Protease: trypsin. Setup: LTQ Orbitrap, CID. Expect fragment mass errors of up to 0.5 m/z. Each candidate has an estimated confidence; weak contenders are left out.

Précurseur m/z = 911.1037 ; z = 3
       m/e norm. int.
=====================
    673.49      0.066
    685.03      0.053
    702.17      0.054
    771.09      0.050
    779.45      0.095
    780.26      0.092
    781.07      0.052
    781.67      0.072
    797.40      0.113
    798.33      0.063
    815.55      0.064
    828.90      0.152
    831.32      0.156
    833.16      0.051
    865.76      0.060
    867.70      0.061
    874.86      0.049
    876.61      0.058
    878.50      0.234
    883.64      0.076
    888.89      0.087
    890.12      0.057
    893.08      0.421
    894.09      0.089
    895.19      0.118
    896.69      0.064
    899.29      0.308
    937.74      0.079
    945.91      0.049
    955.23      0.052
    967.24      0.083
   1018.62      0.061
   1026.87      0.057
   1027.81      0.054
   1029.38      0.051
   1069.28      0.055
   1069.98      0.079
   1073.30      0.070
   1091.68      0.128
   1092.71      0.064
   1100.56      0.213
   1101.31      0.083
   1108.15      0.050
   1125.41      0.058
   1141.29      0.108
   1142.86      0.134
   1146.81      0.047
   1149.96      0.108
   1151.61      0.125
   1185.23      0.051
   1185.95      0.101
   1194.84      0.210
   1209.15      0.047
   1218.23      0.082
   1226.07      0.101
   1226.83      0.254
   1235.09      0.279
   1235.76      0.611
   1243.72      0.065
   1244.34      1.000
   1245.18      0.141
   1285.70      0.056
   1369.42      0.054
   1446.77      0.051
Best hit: DGFIVGIHSASNFTNTN(+0.98)NYFTSVPK [55%]; else DGFIVGIHSASNFTN(+0.98)TNNYFTSVPK [35%]; else DGFIVGIHSASNFTNTNN(+0.98)YFTSVPK [5%]
Positional isomers that this scan does not fully resolve.
Fragment matches, assuming the first: y11 at 1285.70, y20++ at 1100.56, y21++ at 1149.96, b13++ at 673.49, b14 at 1446.77, b16++ at 831.32, b17++ at 888.89, b18++ at 945.91, b21++ at 1151.61, b22++ at 1194.84, b23++ at 1244.34, y21-H2O++ at 1141.29, b22-H2O++ at 1185.95, b23-H2O++ at 1235.76